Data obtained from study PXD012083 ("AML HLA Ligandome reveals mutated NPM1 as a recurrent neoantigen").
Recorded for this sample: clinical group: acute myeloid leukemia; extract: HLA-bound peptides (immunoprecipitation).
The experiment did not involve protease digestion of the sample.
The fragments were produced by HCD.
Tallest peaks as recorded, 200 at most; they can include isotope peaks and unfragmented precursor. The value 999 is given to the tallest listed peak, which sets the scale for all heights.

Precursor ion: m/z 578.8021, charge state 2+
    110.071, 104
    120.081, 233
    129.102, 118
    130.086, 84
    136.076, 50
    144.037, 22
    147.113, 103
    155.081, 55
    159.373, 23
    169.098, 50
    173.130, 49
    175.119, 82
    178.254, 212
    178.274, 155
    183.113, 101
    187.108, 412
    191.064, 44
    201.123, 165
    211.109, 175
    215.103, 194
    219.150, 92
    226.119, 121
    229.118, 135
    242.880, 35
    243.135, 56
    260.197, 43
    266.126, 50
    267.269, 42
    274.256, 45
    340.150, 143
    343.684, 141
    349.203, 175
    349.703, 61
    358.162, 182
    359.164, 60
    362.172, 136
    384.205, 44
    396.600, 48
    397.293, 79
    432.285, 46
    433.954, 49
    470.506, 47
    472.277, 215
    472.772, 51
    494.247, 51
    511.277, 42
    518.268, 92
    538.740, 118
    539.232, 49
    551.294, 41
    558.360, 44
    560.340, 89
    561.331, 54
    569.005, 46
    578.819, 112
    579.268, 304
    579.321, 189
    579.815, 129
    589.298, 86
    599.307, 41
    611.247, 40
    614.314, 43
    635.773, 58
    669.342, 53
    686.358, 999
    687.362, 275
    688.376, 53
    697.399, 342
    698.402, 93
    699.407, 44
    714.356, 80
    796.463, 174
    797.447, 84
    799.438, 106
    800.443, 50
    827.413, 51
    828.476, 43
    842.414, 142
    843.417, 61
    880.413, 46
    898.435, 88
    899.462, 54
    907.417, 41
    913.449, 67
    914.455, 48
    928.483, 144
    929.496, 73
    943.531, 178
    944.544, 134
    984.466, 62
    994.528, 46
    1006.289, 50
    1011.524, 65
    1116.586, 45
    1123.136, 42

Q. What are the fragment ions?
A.
m/z 175.119: y1
m/z 518.268: y5
m/z 686.358: y7
m/z 343.684: y7(2+)
m/z 799.438: y8
m/z 928.483: y9
m/z 229.118: b2
m/z 358.162: b3
m/z 211.109: b2-H2O
m/z 340.150: b3-H2O
m/z 201.123: a2
m/z 359.164: b3 13C
m/z 687.362: y7 13C
m/z 800.443: y8 13C

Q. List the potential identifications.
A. EVELPAAANSR (prob. 0.99)
Further peaks fit a co-eluting peptide: DVFVHQTAIK/2 at m/z 579.32, with y1 147.113, b2 215.103, y2 260.197, b3 362.172, y5 560.340, y6 697.399, y7 796.463, b8 898.435, y8 943.531, b9 1011.524